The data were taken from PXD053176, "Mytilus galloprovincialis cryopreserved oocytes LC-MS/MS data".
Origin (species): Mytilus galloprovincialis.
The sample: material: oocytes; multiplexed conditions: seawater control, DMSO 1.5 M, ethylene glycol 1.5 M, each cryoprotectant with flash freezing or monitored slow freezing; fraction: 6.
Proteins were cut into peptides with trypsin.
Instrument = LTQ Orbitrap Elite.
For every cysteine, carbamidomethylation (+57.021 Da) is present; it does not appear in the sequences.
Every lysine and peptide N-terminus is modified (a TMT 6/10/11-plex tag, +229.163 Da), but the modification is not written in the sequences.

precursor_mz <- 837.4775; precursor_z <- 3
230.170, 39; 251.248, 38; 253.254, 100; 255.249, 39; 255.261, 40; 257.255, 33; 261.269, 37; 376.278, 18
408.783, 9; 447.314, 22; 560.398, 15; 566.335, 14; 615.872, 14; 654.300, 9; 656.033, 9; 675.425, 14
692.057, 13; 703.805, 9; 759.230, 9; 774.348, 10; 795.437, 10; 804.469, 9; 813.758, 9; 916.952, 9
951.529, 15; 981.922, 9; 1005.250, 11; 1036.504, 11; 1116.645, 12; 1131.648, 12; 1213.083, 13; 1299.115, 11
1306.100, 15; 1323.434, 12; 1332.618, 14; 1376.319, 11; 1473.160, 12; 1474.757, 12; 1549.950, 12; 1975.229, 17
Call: IKDMANVLTDFEDLAK
Confidence: almost certain
Calculated mass: 2509.4070 Da; Mass error: +1.4 ppm; Intensity explained: 22%; Protein: Eukaryotic translation initiation factor 3 subunit C (MGAL_10B020145, A0A8B6D4L3); Residues: 71-86; Taxon: Mytilus galloprovincialis; Neutral mass: 2509.411 Da
Peak annotations: 376.278 y1 +K, 447.314 y2 +A, 560.398 y3 +L, 675.425 y4 +D, 804.469 y5 +E, 951.529 y6 +F, 566.335 b6++, 615.872 b7++ +V, 230.170 whole tag